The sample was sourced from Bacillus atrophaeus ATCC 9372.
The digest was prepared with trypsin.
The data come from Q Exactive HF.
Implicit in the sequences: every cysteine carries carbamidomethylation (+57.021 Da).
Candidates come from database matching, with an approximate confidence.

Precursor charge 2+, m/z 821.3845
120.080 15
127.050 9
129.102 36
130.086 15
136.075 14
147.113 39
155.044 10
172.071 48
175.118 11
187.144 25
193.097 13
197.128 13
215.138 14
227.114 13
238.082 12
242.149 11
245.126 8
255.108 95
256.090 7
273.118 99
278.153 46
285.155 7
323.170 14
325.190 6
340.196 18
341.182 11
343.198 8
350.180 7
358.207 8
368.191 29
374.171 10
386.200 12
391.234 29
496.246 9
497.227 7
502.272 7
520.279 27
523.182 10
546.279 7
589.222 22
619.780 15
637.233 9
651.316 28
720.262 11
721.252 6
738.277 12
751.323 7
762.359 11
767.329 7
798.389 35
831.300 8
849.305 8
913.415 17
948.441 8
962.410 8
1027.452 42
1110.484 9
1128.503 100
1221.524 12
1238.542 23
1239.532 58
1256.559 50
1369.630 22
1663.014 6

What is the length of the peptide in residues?
14 residues in total.

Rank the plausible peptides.
1) GNTLQTNDFMEIMK	0.99

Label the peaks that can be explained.
120.080 = F immonium, 129.102 = y1-H2O+, 130.086 = y1-NH3+, 147.113 = y1+, 155.044 = b2-NH3+, 172.071 = b2+, 187.144 = int(TL-CO), 197.128 = int(TL-H2O), 215.138 = int(TL), 242.149 = int(LQ), 245.126 = a3+, 255.108 = b3-H2O+, 256.090 = b3-NH3+, 273.118 = b3+, 278.153 = y2+, 343.198 = int(TLQ), 358.207 = a4+, 368.191 = b4-H2O+, 374.171 = int(MEI), 386.200 = b4+, 391.234 = y3+, 496.246 = b5-H2O+, 497.227 = b5-NH3+, 502.272 = y4-H2O+, 520.279 = y4+, 523.182 = int(DFME), 619.780 = y10-H2O++, 651.316 = y5+, 798.389 = y6+, 913.415 = y7+, 1027.452 = y8+, 1110.484 = y9-H2O+, 1128.503 = y9+, 1238.542 = y10-H2O+, 1239.532 = y10-NH3+, 1256.559 = y10+, 1369.630 = y11+

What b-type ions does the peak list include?
b2, b3 and b4.

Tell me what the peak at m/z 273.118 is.
m/z 273.118, ion b3+, the first 3 residues (GNT), charge 1+.

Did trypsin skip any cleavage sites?
No, none.